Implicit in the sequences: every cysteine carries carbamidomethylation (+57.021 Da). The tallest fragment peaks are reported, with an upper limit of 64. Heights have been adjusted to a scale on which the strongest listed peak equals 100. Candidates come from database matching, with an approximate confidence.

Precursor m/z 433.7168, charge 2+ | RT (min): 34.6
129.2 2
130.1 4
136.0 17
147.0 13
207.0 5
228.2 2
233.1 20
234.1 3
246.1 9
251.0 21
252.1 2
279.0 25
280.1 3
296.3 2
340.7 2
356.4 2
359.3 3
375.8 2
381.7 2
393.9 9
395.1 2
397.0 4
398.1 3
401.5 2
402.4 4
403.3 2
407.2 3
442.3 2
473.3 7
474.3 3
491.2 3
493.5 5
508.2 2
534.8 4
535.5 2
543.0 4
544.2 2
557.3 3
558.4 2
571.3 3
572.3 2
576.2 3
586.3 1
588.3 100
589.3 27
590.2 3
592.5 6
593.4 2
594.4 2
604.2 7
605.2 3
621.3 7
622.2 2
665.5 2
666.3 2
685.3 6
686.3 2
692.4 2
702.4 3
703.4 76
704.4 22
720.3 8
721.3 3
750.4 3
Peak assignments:
147.0  y1 +K
246.1  y2 +V
359.3  y3 +I
473.3  y4 +N
588.3  y5 +D
703.4  y6 +D
279.0  b2 +YD
393.9  b3 +D
508.2  b4 +N
621.3  b5 +I
720.3  b6 +V
130.1  y1-NH3
571.3  y5-NH3
685.3  y6-H2O
491.2  b4-NH3
604.2  b5-NH3
251.0  a2
395.1  b3 13C
474.3  y4 13C
589.3  y5 13C
605.2  b5-NH3 13C
622.2  b5 13C
704.4  y6 13C
721.3  b6 13C
Best hit: YDDNIVK (99%)
Calculated monoisotopic mass: 865.4181 Da; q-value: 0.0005; Protein's organism: Mesomycoplasma hyopneumoniae; Precursor neutral mass: 865.419 Da

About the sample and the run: Organisms in this study: Mesomycoplasma hyopneumoniae 232 and Mycoplasma feriruminatoris. Recorded for this sample: strain: 232; material: cells; medium: Hayflick medium without glucose with 0.5% sodium pyruvate; time: 48 h growth. Protease for the digest: trypsin. The instrument was LTQ Orbitrap Velos, and the fragmentation method was CID. Fragment masses are of low resolution, good to about 0.5 m/z.